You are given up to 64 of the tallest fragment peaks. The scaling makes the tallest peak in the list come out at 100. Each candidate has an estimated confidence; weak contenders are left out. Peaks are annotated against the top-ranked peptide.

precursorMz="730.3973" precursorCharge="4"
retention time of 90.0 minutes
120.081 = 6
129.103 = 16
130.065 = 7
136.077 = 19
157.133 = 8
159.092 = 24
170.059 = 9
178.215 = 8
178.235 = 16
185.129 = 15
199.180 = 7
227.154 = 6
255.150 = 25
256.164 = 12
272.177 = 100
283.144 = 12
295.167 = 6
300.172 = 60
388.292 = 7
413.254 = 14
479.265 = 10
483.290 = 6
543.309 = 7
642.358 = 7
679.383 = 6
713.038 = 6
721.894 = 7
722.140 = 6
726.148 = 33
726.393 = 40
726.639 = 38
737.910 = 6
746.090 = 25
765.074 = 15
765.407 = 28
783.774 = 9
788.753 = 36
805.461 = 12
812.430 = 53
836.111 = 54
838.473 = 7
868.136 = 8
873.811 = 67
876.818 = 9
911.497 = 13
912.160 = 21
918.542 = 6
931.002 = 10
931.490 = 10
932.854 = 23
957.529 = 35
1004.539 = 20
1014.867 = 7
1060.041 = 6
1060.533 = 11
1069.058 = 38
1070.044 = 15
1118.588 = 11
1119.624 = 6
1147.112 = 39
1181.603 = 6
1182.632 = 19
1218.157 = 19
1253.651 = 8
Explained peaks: 120.08 (imm(F)); 129.10 (y_1-H2O); 157.13 (int. LA-CO); 159.09 (imm(W)); 185.13 (int. LA); 256.16 (int. LAA); 272.18 (a_2); 300.17 (b_2); 388.29 (y_3); 413.25 (b_3); 479.27 (y_8++); 543.31 (y_9++); 713.04 (y_17+++); 726.15 (p-NH3++++); 726.39 (p-NH3++++ M+1); 726.64 (p-NH3++++ M+2); 737.91 (y_12++); 765.07 (y_19+++); 765.41 (y_19+++ M+1); 788.75 (y_20+++); 812.43 (y_21+++); 836.11 (y_22+++); 873.81 (y_23+++); 911.50 (b_9); 931.00 (y_15++); 957.53 (y_8); 1004.54 (y_16++); 1060.04 (y_17-H2O++); 1060.53 (y_17-NH3++); 1069.06 (y_17++); 1118.59 (y_18++); 1147.11 (y_19++); 1182.63 (y_20++); 1218.16 (y_21++); 1253.65 (y_22++)
Candidates:
1. WLLAAAGVEFEEKFIEKPEDLDKLK [very strong]
Mods: none
Chemical formula: C137H212N30O40
Mass error: +4.2 ppm
Backbone bonds with an ion: 13 of 24
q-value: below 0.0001
Precursor neutral mass: 2917.560 Da
Stretches of unproven order: W1-L2, E11-K13, F14-E16, P18-D22, K23-K25

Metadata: The digest was prepared with trypsin. Recorded with HCD fragmentation (instrument: Orbitrap Fusion Lumos).